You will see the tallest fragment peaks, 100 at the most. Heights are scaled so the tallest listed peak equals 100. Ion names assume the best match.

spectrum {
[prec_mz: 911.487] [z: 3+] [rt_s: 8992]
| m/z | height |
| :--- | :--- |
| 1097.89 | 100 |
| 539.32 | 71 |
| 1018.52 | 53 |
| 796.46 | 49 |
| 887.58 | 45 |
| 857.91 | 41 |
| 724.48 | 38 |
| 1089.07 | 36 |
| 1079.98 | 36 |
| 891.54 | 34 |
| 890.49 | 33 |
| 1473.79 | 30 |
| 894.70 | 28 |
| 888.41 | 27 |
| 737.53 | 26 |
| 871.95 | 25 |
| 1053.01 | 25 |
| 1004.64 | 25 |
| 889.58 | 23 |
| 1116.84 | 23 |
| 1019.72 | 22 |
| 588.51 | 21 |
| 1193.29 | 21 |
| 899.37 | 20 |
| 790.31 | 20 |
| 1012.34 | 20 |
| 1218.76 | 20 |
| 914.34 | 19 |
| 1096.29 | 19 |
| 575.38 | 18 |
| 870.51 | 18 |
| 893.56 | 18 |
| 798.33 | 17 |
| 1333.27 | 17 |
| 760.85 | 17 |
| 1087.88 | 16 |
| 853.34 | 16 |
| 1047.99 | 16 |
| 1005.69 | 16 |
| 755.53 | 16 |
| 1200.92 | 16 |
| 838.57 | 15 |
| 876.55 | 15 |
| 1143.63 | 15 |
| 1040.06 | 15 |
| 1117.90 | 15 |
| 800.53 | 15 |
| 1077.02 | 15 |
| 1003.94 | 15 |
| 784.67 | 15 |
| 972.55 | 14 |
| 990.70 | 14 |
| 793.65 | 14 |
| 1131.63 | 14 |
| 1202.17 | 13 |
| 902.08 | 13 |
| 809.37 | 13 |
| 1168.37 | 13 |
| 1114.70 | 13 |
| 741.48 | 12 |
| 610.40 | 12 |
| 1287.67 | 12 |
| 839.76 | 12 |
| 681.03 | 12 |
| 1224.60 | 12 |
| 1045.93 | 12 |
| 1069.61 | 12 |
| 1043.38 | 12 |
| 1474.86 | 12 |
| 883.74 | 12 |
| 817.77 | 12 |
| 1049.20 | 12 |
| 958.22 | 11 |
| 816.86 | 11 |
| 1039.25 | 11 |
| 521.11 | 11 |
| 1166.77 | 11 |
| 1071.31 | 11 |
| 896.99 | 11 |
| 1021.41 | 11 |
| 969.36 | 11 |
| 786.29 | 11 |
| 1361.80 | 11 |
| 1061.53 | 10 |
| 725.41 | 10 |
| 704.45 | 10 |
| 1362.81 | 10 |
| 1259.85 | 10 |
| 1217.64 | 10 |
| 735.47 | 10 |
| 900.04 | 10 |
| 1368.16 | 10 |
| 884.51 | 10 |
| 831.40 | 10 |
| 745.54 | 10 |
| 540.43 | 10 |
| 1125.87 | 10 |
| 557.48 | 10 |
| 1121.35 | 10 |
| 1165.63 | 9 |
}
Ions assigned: y5 = 539.32, y6 = 610.40, y7 = 724.48, y8 = 887.58, y9 = 1018.52, y10 = 1131.63, y11 = 1259.85, y16++ = 871.95, y20++ = 1079.98, y22++ = 1193.29, b5 = 575.38, b7 = 790.31, b8 = 891.54, b13++ = 681.03, b14 = 1473.79, b14++ = 737.53, b16++ = 857.91, b20++ = 1097.89, y5 isotope = 540.43, y7 isotope = 725.41, y8 isotope = 888.41, b14 isotope = 1474.86
Peptide matches:
1. SFINLSQTVGELAIQLMYNAPSSIK(+8) (0.99)
Formula: C116[13C]6H198N28[15N]2O38S; Calculated mass: 2731.4346 Da; Intensity explained: 36%; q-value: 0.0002; From protein: D-3-phosphoglycerate dehydrogenase (serA, A0A0H3KDB7); Location: 330-354; Taxon: Staphylococcus aureus

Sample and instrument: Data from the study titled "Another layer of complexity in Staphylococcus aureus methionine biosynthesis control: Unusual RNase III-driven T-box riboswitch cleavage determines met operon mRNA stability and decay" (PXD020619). Sample from Staphylococcus aureus subsp. aureus str. Newman. Enzyme: trypsin. Fragmentation was done with CID. Fragments were measured at unit resolution, so match them within 0.5 m/z.